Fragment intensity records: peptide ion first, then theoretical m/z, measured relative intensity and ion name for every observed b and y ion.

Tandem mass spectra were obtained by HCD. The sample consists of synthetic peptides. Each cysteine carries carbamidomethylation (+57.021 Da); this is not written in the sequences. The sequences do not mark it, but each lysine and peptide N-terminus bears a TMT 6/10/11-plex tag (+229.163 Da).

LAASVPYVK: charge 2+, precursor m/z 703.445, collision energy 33
```
343.254:0.250 "b1"
376.276:0.250 "y1"
414.291:0.200 "b2"
475.344:0.100 "y2"
485.328:0.180 "b3"
572.361:0.360 "b4"
638.407:0.030 "y3"
671.429:0.540 "b5"
735.460:1.000 "y4"
768.482:0.010 "b6"
834.529:0.080 "y5"
921.561:0.110 "y6"
931.545:0.050 "b7"
992.598:0.100 "y7"
1030.613:0.050 "b8"
1063.635:0.150 "y8"
```

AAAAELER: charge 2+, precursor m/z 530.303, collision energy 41
```
175.119:1.000 "y1"
301.207:0.240 "b1"
372.244:0.220 "b2"
417.246:0.310 "y3"
443.282:0.260 "b3"
514.319:0.420 "b4"
643.361:0.880 "b5"
688.362:0.100 "y6"
756.445:0.270 "b6"
759.400:0.110 "y7"
885.488:0.110 "b7"
```

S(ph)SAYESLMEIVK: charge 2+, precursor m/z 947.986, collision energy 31
```
376.276:1.000 "y1"
397.169:0.230 "b1"
475.344:0.390 "y2"
555.238:0.090 "b3"
588.428:0.220 "y3"
717.471:0.200 "y4"
718.301:0.080 "b4"
847.344:0.110 "b5"
848.511:0.300 "y5"
961.595:0.080 "y6"
1048.627:0.240 "y7"
1177.670:0.140 "y8"
1307.543:0.110 "b9"
1340.733:0.140 "y9"
1411.770:0.060 "y10"
1498.802:0.100 "y11"
```

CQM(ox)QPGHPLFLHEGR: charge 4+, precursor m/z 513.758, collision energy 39
```
175.119:0.300 "y1"
181.095:0.020 "y3^2"
232.140:0.390 "y2"
249.625:0.390 "y4^2"
306.167:0.080 "y5^2"
361.183:0.550 "y3"
369.202:0.050 "y9^3"
379.701:0.090 "y6^2"
390.201:0.370 "b1"
420.560:0.100 "y11^3"
436.243:0.080 "y7^2"
484.769:0.380 "y8^2"
498.242:0.670 "y4"
518.259:1.000 "b2"
542.747:0.170 "b7^2"
553.299:0.130 "y9^2"
581.809:0.050 "y10^2"
611.326:0.350 "y5"
630.336:0.230 "y11^2"
647.815:0.080 "b9^2"
665.295:0.280 "b3"
758.394:0.400 "y6"
793.353:0.110 "b4"
871.478:0.160 "y7"
947.428:0.050 "b6"
968.531:0.800 "y8"
1084.487:0.020 "b7"
```

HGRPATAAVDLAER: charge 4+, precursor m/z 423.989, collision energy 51
```
175.119:1.000 "y1"
184.118:0.040 "b1^2"
290.679:0.130 "b3^2"
304.162:0.240 "y2"
331.193:0.080 "b8^3"
367.229:0.170 "b1"
374.724:0.100 "b5^2"
375.199:0.630 "y3"
424.251:0.070 "b2"
425.248:0.360 "b6^2"
460.767:0.370 "b7^2"
488.283:0.350 "y4"
496.285:0.090 "b8^2"
580.352:0.040 "b3"
603.310:0.210 "y5"
849.489:0.020 "b6"
920.526:0.040 "b7"
```

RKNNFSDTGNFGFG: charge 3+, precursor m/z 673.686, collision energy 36
```
223.108:0.280 "y2"
280.129:0.030 "y3"
386.271:0.010 "b1"
429.290:0.010 "b3^2"
486.311:0.030 "b4^2"
559.845:0.020 "b5^2"
603.361:0.040 "b6^2"
660.875:0.480 "b7^2"
711.399:0.040 "b8^2"
739.909:0.220 "b9^2"
796.931:1.000 "b10^2"
870.465:0.100 "b11^2"
898.976:0.310 "b12^2"
```

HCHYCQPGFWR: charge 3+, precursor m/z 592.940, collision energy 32
```
175.119:0.310 "y1"
331.674:0.100 "y5^2"
332.663:0.550 "b3^2"
361.198:0.040 "y2"
367.229:0.160 "b1"
414.195:0.300 "b4^2"
494.210:0.400 "b5^2"
527.260:0.240 "b2"
558.239:0.280 "b6^2"
565.288:0.240 "y4"
625.780:0.050 "y9^2"
635.276:0.080 "b8^2"
662.341:1.000 "y5"
664.319:0.380 "b3"
790.399:0.190 "y6"
827.382:0.070 "b4"
950.430:0.400 "y7"
1113.493:0.090 "y8"
1115.471:0.070 "b6"
```

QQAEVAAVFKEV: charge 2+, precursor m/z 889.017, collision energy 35
```
358.229:1.000 "b1"
486.287:0.710 "b2"
557.324:0.440 "b3"
604.387:0.420 "y3"
686.367:0.970 "b4"
751.455:0.740 "y4"
765.956:0.540 "b10^2"
785.435:0.620 "b5"
830.477:0.550 "b11^2"
850.524:0.330 "y5"
856.473:0.600 "b6"
921.561:0.400 "y6"
927.510:0.670 "b7"
992.598:0.500 "y7"
1026.578:0.520 "b8"
1091.666:0.240 "y8"
1173.646:0.170 "b9"
1220.709:0.190 "y9"
1291.746:0.190 "y10"
1419.804:0.170 "y11"
```

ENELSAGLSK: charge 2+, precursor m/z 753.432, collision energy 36
```
359.213:0.600 "b1"
376.276:0.480 "y1"
463.308:0.630 "y2"
473.256:0.310 "b2"
576.392:0.180 "y3"
602.298:1.000 "b3"
633.413:0.690 "y4"
704.450:0.520 "y5"
715.382:0.690 "b4"
791.482:0.940 "y6"
802.414:0.530 "b5"
873.452:0.320 "b6"
904.567:0.460 "y7"
930.473:0.460 "b7"
1033.609:0.160 "y8"
1043.557:0.360 "b8"
1130.589:0.200 "b9"
1147.652:0.360 "y9"
```

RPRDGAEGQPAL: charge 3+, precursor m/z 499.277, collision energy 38
```
132.102:0.050 "y1"
203.139:0.020 "y2"
300.192:0.100 "y3"
320.216:0.020 "b3^2"
377.730:0.060 "b4^2"
386.271:0.020 "b1"
506.280:0.070 "b7^2"
534.791:0.210 "b8^2"
598.820:1.000 "b9^2"
647.347:0.040 "b10^2"
682.865:0.050 "b11^2"
```

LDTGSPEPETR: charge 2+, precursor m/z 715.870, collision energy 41
```
175.119:0.580 "y1"
276.167:0.610 "y2"
343.254:0.260 "b1"
405.209:0.020 "y3"
458.281:0.660 "b2"
502.262:1.000 "y4"
559.329:0.130 "b3"
616.350:0.240 "b4"
631.305:0.010 "y5"
703.382:0.510 "b5"
728.357:0.180 "y6"
800.435:0.040 "b6"
815.389:0.060 "y7"
872.411:0.120 "y8"
929.478:0.440 "b7"
973.458:0.480 "y9"
1026.531:0.010 "b8"
1088.485:0.150 "y10"
1155.573:0.050 "b9"
```